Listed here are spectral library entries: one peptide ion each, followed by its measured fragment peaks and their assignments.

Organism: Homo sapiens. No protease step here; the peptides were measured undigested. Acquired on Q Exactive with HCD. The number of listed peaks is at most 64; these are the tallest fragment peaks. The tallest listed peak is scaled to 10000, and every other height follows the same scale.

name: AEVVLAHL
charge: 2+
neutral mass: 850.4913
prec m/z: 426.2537
m/z          Relative     label
70.066       1114
72.081       5190         V immonium
73.066       1504
75.045       461
81.070       654
84.045       565          E-H2O immonium
84.081       1168
86.097       4563         L/I immonium
87.045       1090
102.055      2249         E immonium
102.092      416
104.071      1582
110.072      1686         H immonium
120.081      1394
122.081      941
123.117      2634
129.102      942
131.070      507
132.102      779          y1
136.076      398
143.094      1895
147.102      1162
155.082      1818
170.117      343
171.149      1536         int(VV-CO)
173.092      8853         a2
174.112      325
183.112      338
184.133      780
193.139      432
197.625      353
199.144      825          int(VV)
201.087      10000        b2
201.124      377
202.108      2112
209.103      928          int(AH)
243.148      435
245.150      350
251.150      457          y2-H2O
269.161      5449         y2
284.185      861
284.517      780
284.684      1074
284.852      411
300.155      1653         b3
312.229      361          int(VVL)
322.187      1254         y3-H2O
325.722      346
340.198      2834         y3
359.891      349
384.736      677
393.260      525
421.256      880          int(VLAH)
453.282      3938         y4
485.286      832
492.330      731
520.324      1113
534.340      371
552.351      4299         y5
560.328      366
633.409      326
651.418      4189         y6
685.391      455
706.421      878
//
Assignment confidence: 99%

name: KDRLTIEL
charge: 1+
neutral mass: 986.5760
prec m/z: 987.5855
m/z          Relative     label
70.066       2014
72.082       1106
73.066       1882
84.081       2326         K-NH3 immonium
86.097       3167         L/I immonium
97.069       577
109.725      3531
109.734      7208
109.765      693
109.832      1113
109.845      1873
122.082      1389
129.102      3498
136.076      773
147.101      4941
171.102      904
213.124      1017
217.083      909
219.086      940
243.134      916          y2-H2O
245.097      902
246.892      1409
298.176      907
359.136      1129
376.190      9666
383.231      2310
400.233      1181         b3
439.101      6389
455.097      1378
457.112      10000
477.239      1852
531.812      1180
541.300      2497
594.293      1026
595.278      1051
601.405      1192
605.316      2688
612.293      1945
632.333      997
632.837      867
634.354      2295
673.364      1724
727.443      1036         b6
744.459      6243         y6
772.470      867
801.485      1096
821.301      1125
839.301      1614
851.317      1073
856.492      3851         b7
857.484      1032
859.485      902          y7
869.323      1035
874.497      4533
875.479      1489
943.560      971
968.552      1240
969.576      3524         prec-H2O
970.565      3607
971.553      1343
973.544      1772
1001.553     1044
1002.550     1235
1006.521     7093
//
Assignment confidence: 98%